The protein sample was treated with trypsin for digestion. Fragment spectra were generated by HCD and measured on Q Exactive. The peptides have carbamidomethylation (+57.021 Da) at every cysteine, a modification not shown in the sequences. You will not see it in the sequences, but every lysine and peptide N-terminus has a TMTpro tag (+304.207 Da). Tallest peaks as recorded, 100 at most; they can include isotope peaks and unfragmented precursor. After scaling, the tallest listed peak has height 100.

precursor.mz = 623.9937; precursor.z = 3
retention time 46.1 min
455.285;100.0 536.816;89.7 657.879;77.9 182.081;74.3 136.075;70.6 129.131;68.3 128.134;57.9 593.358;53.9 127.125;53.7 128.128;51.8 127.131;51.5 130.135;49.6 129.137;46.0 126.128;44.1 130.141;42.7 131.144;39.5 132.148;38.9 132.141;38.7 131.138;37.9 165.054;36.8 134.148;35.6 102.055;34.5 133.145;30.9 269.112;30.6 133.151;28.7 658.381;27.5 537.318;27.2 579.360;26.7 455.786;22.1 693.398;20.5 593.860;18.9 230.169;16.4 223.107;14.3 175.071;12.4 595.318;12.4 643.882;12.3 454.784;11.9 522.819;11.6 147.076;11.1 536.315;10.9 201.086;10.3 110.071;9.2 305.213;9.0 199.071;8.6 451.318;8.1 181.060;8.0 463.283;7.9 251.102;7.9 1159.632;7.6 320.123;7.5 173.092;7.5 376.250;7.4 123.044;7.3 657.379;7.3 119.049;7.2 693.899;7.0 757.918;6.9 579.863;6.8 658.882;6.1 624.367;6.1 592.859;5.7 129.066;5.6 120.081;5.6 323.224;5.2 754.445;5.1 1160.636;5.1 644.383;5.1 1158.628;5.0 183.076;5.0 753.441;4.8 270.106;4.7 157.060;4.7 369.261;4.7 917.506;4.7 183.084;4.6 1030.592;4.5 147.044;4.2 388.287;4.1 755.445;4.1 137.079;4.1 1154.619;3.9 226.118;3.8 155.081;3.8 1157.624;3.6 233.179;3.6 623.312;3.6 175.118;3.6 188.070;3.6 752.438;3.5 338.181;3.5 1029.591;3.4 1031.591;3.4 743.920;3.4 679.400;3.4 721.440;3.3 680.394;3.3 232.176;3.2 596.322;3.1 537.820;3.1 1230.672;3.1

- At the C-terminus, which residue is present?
  Tyrosine, written Y.

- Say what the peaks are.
  182.081 -> y(1) | 269.112 -> y(2) | 369.261 -> b(1)++ | 455.285 -> b(3)++ | 536.816 -> b(4)++ | 593.358 -> b(5)++ | 657.879 -> b(6)++ | 693.398 -> b(7)++ | 757.918 -> b(8)++ | 251.102 -> y(2)-H2O | 147.076 -> internal SS-CO | 157.060 -> internal SS-H2O | 173.092 -> internal EA-CO | 175.071 -> internal SS | 183.076 -> internal EA-H2O | 201.086 -> internal EA | 102.055 -> E immonium | 136.075 -> Y immonium | 305.213 -> whole tag | 126.128 -> tag reporter | 127.125 -> tag reporter | 127.131 -> tag reporter | 128.128 -> tag reporter | 128.134 -> tag reporter | 129.131 -> tag reporter | 129.137 -> tag reporter | 130.135 -> tag reporter | 130.141 -> tag reporter | 131.138 -> tag reporter | 131.144 -> tag reporter | 132.141 -> tag reporter | 132.148 -> tag reporter | 133.145 -> tag reporter | 133.151 -> tag reporter | 134.148 -> tag reporter | 137.079 -> Y immonium 13C | 183.084 -> y(1) 13C | 455.786 -> b(3)++ 13C | 537.318 -> b(4)++ 13C | 537.820 -> b(4)++ 13C2 | 593.860 -> b(5)++ 13C | 658.381 -> b(6)++ 13C | 658.882 -> b(6)++ 13C2 | 693.899 -> b(7)++ 13C

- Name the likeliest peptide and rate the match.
  KGDYIEAESSY
Est. probability: 0.99